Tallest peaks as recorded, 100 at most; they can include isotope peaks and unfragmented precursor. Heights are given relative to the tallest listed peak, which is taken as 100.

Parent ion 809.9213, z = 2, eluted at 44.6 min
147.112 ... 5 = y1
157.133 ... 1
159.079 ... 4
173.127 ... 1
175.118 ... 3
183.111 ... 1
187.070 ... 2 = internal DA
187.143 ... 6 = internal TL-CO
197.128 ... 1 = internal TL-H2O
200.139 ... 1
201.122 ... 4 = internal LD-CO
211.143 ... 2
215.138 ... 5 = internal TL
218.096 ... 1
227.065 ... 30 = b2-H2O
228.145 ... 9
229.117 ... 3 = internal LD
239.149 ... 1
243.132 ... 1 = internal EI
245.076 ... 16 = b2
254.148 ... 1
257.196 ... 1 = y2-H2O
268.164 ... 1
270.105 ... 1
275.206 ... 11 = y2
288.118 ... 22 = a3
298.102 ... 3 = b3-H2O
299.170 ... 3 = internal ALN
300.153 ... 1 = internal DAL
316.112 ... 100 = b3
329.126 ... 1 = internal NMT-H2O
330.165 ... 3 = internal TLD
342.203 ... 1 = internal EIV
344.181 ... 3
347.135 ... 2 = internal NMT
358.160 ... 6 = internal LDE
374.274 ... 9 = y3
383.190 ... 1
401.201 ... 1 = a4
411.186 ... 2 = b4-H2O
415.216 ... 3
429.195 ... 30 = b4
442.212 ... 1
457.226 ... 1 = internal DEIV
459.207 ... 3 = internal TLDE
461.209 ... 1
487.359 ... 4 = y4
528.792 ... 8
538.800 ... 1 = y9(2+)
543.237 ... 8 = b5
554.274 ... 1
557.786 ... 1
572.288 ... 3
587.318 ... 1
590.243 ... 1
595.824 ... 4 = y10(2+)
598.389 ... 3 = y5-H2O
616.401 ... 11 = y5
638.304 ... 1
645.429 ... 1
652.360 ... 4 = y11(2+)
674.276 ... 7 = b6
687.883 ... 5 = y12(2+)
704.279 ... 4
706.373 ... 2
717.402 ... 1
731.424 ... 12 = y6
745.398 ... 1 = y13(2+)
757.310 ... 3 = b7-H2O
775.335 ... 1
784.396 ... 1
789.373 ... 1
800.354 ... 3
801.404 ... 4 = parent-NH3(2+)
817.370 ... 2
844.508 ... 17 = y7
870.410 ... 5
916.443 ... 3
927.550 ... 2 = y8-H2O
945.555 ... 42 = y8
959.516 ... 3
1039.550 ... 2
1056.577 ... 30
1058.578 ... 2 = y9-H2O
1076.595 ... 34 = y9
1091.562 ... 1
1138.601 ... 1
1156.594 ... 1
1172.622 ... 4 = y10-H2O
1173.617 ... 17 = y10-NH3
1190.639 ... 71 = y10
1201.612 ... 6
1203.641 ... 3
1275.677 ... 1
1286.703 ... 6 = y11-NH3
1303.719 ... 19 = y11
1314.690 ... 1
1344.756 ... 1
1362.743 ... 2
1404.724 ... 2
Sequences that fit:
1. [Acetyl]-SDALNMTLDEIVKK	99%
Modified residues: acetylation on the N-terminus | Molecular formula: C69H119N17O25S | Precursor error: -0.2 ppm | Intensity explained: 81% | Bond coverage: 13 of 13 | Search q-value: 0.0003 | Measured neutral mass: 1617.828 Da | Stretches of unproven order: none

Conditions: The sample material stems from Arabidopsis thaliana. The study maps the protein interaction landscape of the plant SnRK1 kinase complex in Arabidopsis. This part holds affinity purification–mass spectrometry runs of GSrhino-tagged SnRK1 subunits and interactors, expressed in cell cultures or seedlings, with some experiments using DSP cross-linking or digitonin. Protease for the digest: trypsin.